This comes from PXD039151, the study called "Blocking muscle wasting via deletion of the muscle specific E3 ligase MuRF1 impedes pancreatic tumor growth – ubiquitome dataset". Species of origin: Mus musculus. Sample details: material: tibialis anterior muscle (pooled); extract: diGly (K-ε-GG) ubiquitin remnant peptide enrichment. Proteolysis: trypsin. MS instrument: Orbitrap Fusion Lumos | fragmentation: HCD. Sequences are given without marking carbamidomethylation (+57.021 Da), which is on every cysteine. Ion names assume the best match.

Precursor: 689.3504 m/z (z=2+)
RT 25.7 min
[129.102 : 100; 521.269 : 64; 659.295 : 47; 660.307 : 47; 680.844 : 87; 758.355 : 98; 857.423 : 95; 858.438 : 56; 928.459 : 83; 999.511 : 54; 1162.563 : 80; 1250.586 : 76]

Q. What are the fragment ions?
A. y5+ = 659.295; y6+ +V = 758.355; y7+ +V = 857.423; y8+ +A = 928.459; y9+ +A = 999.511; y10+ +Y = 1162.563; b5+ = 521.269; y1-H2O+ = 129.102; precursor-NH3++ = 680.844

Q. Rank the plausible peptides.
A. KSYAAVVTNCHK - very strong

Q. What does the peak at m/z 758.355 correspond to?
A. The peak at m/z 758.355 comes from y6+, that is, the last 6 residues (VTNCHK), charge 1+.

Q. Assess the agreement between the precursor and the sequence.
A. The computed m/z is 689.3508; the error is therefore -0.6 ppm.

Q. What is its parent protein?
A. Titin (Ttn, A2ASS6), residues 24867 to 24878 (other genes whose proteins hold it: 1).

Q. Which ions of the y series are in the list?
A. y5, y6, y7, y8, y9 and y10.